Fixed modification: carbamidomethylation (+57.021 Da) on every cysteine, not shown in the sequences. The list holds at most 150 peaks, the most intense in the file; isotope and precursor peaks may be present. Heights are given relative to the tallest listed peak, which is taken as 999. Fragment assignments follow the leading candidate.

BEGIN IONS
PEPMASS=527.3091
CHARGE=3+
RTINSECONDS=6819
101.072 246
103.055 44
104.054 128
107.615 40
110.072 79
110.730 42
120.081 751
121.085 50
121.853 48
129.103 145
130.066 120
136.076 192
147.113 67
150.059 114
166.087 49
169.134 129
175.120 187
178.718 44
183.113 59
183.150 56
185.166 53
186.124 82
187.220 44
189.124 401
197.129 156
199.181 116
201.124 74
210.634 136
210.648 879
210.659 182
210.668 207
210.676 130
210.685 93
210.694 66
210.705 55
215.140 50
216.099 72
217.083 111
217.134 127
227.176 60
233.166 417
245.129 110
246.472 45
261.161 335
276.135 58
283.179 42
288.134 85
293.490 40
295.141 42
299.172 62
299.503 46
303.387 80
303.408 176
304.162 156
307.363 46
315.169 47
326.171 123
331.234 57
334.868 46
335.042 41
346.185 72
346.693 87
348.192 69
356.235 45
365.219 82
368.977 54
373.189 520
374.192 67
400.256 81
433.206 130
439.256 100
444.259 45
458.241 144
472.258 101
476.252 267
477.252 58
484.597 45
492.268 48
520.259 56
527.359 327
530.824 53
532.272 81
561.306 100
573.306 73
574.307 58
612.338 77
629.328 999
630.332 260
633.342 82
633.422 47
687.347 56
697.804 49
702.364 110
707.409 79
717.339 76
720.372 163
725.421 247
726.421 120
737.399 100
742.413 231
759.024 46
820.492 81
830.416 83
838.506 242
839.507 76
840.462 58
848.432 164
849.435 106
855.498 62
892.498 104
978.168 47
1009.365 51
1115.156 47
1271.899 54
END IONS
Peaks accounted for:
175.12  y1
304.16  y2
433.21  y3
532.27  y4
629.33  y5
315.17  y5^2+
742.41  y6
855.50  y7
186.12  b2
400.26  b4
612.34  b6
725.42  b7
838.51  b8
707.41  b7-18
820.49  b8-18
326.17  internal LPD
439.26  internal LPDL
630.33  y5 iso1
726.42  b7 iso1
839.51  b8 iso1
Ranking:
1) GKTLPDLILPVEER (firm, 99%)
Precursor error: +4.7 ppm; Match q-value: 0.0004

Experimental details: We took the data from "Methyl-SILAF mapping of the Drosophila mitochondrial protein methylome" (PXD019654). Sample: Drosophila melanogaster. Digestion was done with trypsin. Fragmentation technique: HCD.